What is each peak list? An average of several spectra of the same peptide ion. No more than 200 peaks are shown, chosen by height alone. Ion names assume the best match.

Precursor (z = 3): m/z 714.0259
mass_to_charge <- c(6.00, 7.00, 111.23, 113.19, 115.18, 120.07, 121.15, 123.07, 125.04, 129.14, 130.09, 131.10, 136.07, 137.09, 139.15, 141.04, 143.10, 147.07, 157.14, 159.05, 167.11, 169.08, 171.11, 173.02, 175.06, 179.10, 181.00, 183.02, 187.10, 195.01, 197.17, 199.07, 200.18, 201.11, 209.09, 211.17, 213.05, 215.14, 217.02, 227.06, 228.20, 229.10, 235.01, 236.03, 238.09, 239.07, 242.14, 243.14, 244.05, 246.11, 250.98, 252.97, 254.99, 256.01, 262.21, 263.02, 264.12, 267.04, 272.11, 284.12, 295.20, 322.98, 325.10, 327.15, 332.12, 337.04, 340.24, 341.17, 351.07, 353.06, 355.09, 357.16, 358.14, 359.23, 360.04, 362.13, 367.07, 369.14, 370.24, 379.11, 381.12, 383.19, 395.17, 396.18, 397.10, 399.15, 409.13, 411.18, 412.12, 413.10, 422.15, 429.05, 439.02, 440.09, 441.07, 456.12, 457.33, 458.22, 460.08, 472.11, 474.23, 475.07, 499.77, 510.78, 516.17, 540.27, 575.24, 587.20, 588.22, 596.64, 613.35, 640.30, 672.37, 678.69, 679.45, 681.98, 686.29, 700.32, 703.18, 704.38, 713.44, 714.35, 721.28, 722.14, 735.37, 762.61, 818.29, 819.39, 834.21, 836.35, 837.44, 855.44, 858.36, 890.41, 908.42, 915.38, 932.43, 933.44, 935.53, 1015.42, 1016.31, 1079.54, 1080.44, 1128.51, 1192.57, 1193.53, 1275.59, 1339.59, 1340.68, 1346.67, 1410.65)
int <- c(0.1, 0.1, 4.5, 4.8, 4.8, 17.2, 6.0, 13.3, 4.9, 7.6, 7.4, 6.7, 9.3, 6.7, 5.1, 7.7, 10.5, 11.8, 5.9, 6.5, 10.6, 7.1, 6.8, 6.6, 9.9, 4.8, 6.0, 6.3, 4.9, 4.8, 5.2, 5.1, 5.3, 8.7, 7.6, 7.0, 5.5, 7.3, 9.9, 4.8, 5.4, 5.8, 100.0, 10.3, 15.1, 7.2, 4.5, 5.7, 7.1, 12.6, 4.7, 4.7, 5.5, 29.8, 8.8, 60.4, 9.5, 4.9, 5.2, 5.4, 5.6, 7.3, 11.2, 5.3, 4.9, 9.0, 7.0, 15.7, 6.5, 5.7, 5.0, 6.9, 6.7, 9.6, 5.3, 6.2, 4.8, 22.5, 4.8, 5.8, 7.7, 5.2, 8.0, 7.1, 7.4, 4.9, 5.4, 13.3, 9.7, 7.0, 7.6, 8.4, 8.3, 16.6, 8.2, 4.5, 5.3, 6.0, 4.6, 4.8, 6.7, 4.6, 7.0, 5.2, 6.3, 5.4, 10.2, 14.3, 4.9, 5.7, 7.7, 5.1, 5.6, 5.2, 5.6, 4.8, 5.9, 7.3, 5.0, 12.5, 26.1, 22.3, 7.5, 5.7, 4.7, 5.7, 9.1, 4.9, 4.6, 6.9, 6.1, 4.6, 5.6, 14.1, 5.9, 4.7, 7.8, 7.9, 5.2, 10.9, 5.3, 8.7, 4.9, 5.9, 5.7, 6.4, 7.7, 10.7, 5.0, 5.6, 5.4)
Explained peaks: 147.07 [y1], 246.11 [y2], 359.23 [y3], 474.23 [y4], 238.09 [y4 2+], 575.24 [y5], 704.38 [y6], 818.29 [y7], 932.43 [y8], 1079.54 [y9], 540.27 [y9 2+], 1192.57 [y10], 1339.59 [y11], 1410.65 [y12], 890.41 [y16 2+], 263.02 [b2], 362.13 [b3], 341.17 [y3-H2O], 686.29 [y6-H2O], 915.38 [y8-NH3], 235.01 [a2], 120.07 [immonium F], 819.39 [y7 iso1], 1080.44 [y9 iso1], 1340.68 [y11 iso1]
Potential peptides:
* DFVPSALAFLM(ox)NNETDIVK: 0.99
Elemental formula: C96H150N22O31S | Calculated monoisotopic mass: 2139.0558 Da | Share of listed intensity explained: 29% | Cleavages seen: 14 of 18 | Order taken from the database: D1-F2, P4-L7

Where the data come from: Sampled organism(s): Zea mays. The fragments were produced by HCD. The fragment scans are low resolution (about ±0.5 m/z).